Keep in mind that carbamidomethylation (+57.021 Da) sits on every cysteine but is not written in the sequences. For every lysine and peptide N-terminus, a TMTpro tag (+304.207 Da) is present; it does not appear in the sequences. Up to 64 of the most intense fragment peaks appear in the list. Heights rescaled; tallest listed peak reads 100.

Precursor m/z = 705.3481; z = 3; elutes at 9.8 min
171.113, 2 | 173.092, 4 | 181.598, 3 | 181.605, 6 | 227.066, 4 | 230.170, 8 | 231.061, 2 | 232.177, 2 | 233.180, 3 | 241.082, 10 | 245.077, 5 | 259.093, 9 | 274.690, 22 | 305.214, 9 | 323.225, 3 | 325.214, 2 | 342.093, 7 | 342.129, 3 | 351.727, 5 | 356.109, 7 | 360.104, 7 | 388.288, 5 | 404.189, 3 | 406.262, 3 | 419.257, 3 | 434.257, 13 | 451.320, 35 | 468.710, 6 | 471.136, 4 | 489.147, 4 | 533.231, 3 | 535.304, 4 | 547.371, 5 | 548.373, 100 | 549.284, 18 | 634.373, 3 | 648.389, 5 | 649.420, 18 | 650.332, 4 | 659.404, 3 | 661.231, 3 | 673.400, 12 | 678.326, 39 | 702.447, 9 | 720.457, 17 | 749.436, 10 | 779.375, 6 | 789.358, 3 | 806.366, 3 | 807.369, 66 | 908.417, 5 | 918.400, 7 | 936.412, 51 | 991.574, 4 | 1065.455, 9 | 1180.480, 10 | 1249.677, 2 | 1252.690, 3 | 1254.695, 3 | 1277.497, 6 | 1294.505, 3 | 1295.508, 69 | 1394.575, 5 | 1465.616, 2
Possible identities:
- EDEEEEDDVATPK | 99%
Molecular formula: C76[13C]14H142N16[15N]4O37
Calculated mass: 2113.0196 Da
Error: +1.4 ppm
Matched intensity: 83%
Bond coverage: 12 of 12
Protein's organism: Mus musculus
Measured neutral mass: 2113.022 Da
Order taken from the database: none
Peaks accounted for:
y1 451.320
y2 548.373
y2++ 274.690
y3 649.420
y3++ 325.214
y4 720.457
b1 434.257
b2 549.284
b3 678.326
b4 807.369
b5 936.412
b6 1065.455
b7 1180.480
b8 1295.508
b9 1394.575
b10 1465.616
y4-H2O 702.447
y4-H2O++ 351.727
b4-H2O 789.358
b5-H2O 918.400
b8-H2O 1277.497
a1 406.262
a3 650.332
a4 779.375
a5 908.417
int. VA 171.113
int. AT 173.092
int. DE-H2O 227.066
int. DD 231.061
int. EE-H2O 241.082
int. DE 245.077
int. EE 259.093
int. EDD-H2O 342.093
int. EDD 360.104
int. EEDD 489.147
tag ion 305.214

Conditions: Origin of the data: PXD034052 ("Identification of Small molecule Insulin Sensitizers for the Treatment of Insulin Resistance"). Taxonomy: Mus musculus. The sample: multiplex: pooled TMTpro-16plex channels of mixed experimental conditions. Proteolysis: trypsin. Acquired on Orbitrap Eclipse with HCD.